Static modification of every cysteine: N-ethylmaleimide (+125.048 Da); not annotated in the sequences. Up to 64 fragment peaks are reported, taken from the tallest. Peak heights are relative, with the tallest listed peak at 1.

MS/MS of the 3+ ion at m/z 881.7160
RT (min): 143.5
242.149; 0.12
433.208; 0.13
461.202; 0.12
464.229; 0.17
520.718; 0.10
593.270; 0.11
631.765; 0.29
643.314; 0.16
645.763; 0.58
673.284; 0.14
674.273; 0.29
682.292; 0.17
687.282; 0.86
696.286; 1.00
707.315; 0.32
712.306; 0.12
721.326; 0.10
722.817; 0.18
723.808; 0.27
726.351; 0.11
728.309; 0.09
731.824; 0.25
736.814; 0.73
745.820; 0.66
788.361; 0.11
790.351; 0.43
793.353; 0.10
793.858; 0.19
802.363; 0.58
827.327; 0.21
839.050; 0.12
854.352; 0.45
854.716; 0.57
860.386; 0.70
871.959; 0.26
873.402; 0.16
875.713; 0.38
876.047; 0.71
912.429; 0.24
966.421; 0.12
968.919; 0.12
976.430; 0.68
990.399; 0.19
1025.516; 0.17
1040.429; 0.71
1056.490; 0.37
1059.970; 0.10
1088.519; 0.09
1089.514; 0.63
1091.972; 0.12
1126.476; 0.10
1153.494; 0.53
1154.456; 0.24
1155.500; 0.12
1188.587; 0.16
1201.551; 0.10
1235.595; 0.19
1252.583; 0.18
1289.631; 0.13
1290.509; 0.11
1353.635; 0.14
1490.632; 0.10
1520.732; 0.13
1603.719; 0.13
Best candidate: [Gln->pyro-Glu]-QSYVNHDYYHTVLWM[Oxidation]NEAM[Oxidation]AR (confidence 99%)
Chemical formula: C117H163N31O36S2; Bonds covered: 12 of 20; Protein match: procollagen-proline 4-dioxygenase (PH4alphaEFB, Q9VA69); Protein positions: 179-199; Species: Drosophila melanogaster; Measured neutral mass: 2642.126 Da
Assignments:
242.149; 0.12 "?"
433.208; 0.13 "a4+"
461.202; 0.12 "b4+"
464.229; 0.17 "y4+"
520.718; 0.10 "y8++"
593.270; 0.11 "y5+"
631.765; 0.29 "?"
643.314; 0.16 "y6-CH4SO+"
645.763; 0.58 "b10++"
673.284; 0.14 "?"
674.273; 0.29 "?"
682.292; 0.17 "?"
687.282; 0.86 "b11-H2O++"
696.286; 1.00 "b11++"
707.315; 0.32 "y6+"
712.306; 0.12 "b6+"
721.326; 0.10 "?"
722.817; 0.18 "?"
723.808; 0.27 "?"
726.351; 0.11 "?"
728.309; 0.09 "?"
731.824; 0.25 "?"
736.814; 0.73 "b12-H2O++"
745.820; 0.66 "b12++"
788.361; 0.11 "?"
790.351; 0.43 "y7-CH4SO+"
793.353; 0.10 "b13-H2O++"
793.858; 0.19 "b13-H2O++ iso1"
802.363; 0.58 "b13++"
827.327; 0.21 "b7+"
839.050; 0.12 "?"
854.352; 0.45 "y7+"
854.716; 0.57 "?"
860.386; 0.70 "p-CH4SO+++"
871.959; 0.26 "?"
873.402; 0.16 "?"
875.713; 0.38 "p-H2O+++"
876.047; 0.71 "p-NH3+++"
912.429; 0.24 "?"
966.421; 0.12 "y15++"
968.919; 0.12 "b15++"
976.430; 0.68 "y8-CH4SO+"
990.399; 0.19 "b8+"
1025.516; 0.17 "?"
1040.429; 0.71 "y8+"
1056.490; 0.37 "?"
1059.970; 0.10 "y17-CH4SO++"
1088.519; 0.09 "?"
1089.514; 0.63 "y9-CH4SO+"
1091.972; 0.12 "y17++"
1126.476; 0.10 "?"
1153.494; 0.53 "?"
1154.456; 0.24 "?"
1155.500; 0.12 "?"
1188.587; 0.16 "y10-CH4SO+"
1201.551; 0.10 "?"
1235.595; 0.19 "?"
1252.583; 0.18 "y10+"
1289.631; 0.13 "y11-CH4SO+"
1290.509; 0.11 "b10+"
1353.635; 0.14 "y11+"
1490.632; 0.10 "b12+"
1520.732; 0.13 "?"
1603.719; 0.13 "b13+"

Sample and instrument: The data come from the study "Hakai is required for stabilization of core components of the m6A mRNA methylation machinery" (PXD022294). The material is from Drosophila melanogaster. Sample details: strain: S2R+; material: cells; genotype: control knockdown (lacZ dsRNA). Digested with trypsin. Instrument = Q Exactive Plus; fragmentation = HCD.